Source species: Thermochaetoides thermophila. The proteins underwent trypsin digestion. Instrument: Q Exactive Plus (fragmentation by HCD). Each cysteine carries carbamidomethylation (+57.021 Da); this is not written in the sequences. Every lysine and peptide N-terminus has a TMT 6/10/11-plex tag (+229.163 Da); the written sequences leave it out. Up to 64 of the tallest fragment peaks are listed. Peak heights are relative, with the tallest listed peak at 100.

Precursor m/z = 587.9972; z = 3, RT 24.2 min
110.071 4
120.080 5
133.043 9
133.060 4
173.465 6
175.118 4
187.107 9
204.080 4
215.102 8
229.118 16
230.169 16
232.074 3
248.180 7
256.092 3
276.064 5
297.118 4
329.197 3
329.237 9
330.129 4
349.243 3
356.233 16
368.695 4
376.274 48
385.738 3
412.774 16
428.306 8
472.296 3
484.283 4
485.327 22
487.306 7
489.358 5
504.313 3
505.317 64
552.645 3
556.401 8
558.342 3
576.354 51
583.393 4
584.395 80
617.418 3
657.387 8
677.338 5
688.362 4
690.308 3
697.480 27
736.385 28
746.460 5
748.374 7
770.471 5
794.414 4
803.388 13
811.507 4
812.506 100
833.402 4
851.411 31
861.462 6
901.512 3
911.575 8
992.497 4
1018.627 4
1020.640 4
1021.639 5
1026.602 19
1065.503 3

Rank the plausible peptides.
VVGVIDVDCAEK
Probability correct: 99%
Could also be: none

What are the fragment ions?
- 133.043: C(cam) immonium
- 187.107: int. DV-CO
- 204.080: int. CA-CO
- 215.102: int. DV
- 229.118: int. ID
- 230.169: cleaved tag
- 232.074: int. CA
- 276.064: int. DC
- 329.237: b1
- 330.129: int. DVD
- 368.695: y4^2
- 376.274: y1
- 428.306: b2
- 485.327: b3
- 487.306: y2-H2O
- 505.317: y2
- 556.401: a4
- 558.342: y3-H2O
- 576.354: y3
- 584.395: b4
- 697.480: b5
- 736.385: y4
- 812.506: b6
- 833.402: y5-H2O
- 851.411: y5
- 911.575: b7
- 1026.602: b8
- 1065.503: y7

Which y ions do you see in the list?
y1, y2, y3, y4, y5 and y7.